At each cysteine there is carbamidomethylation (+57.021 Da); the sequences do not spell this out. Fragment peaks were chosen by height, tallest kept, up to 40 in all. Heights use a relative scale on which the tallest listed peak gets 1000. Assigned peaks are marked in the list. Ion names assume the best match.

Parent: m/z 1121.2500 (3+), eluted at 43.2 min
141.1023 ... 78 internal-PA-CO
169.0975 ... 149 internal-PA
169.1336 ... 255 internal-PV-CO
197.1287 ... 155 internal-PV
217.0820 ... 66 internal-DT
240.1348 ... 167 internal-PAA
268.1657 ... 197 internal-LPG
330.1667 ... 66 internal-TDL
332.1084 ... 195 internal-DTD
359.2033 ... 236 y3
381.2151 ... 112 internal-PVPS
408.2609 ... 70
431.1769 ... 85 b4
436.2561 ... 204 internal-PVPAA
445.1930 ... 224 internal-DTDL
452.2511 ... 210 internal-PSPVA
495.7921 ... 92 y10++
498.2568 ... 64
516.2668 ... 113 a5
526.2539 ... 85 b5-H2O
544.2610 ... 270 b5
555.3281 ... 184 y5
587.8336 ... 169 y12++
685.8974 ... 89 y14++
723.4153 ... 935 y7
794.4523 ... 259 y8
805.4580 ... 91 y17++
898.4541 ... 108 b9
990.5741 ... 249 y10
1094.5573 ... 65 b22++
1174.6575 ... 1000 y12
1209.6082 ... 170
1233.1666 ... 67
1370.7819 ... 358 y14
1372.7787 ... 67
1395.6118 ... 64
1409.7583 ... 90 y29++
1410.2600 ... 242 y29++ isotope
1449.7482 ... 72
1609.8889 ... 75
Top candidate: VDTDLPGSLGQSEEKPVPAAPVPSPVAPAPVPSR (0.90)
Modified residues: none | Formula: C149H241N39O49 | Protein: Jupiter microtubule associated homolog 1 (JPT1, Q9UK76) | Protein's organism: Homo sapiens | Residues the ladder does not order: V1-D4, P6-L9, G10-V17, P18-A20, P21-V22, P23-S24, P25-V26, P28-A29, P30-V31, P32-R34

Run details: Sample species: Homo sapiens. Ions fragmented via HCD.